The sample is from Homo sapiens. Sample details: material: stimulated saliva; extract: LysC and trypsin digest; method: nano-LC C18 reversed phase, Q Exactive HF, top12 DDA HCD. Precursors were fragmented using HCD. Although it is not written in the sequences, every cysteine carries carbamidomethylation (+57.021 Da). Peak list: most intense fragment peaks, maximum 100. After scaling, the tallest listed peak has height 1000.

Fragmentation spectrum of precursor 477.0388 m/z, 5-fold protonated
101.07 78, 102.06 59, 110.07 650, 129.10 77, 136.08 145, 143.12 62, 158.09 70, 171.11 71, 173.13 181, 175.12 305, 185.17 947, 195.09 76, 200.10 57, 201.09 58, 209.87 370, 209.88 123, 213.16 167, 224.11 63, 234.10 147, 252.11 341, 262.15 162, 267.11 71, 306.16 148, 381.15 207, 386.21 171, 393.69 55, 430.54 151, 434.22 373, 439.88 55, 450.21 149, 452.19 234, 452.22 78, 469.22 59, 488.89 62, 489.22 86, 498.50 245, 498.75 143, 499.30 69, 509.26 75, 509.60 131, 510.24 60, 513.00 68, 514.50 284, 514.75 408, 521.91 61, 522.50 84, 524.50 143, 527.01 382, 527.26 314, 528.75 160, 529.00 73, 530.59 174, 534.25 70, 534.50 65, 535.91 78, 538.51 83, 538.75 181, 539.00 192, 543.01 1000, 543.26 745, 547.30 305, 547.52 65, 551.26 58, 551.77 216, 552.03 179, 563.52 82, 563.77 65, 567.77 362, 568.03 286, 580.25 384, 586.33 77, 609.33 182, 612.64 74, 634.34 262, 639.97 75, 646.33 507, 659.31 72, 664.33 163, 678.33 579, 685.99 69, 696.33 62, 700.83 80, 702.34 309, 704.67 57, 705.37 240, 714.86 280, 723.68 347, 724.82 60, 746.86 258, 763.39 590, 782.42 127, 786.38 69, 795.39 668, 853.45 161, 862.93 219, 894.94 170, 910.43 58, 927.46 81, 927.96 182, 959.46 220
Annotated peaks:
175.12: y1
306.16: y2
434.22: y3
547.30: y4
634.34: y5
705.37: y6
678.33: y11 2+
746.86: y12 2+
795.39: y13 2+
530.59: y13 3+
894.94: y15 2+
959.46: y16 2+
639.97: y16 3+
704.67: y18 3+
723.68: y19 3+
213.16: b2
158.09: y1-NH3
714.86: y12-CH4SO 2+
763.39: y13-CH4SO 2+
786.38: y13-H2O 2+
862.93: y15-CH4SO 2+
927.46: y16-CH4SO 2+
646.33: b7-H2O
185.17: a2
252.11: int GGH
381.15: int GGHE
450.21: int QPHS
101.07: imm. Q
102.06: imm. E
110.07: imm. H
136.08: imm. Y
Putative peptide: IVGGHEAQPHSRPYM(ox)ASLQMR (prob. 0.99)
PTMs: oxidation on M15
Calculated mass: 2380.1529 Da
Backbone bonds with an ion: 13 of 20
Taxon: Homo sapiens
Precursor neutral mass: 2380.158 Da
Order not fixed by the main ion series: I1-V2, G4-H5, A7-Q8, S11-M15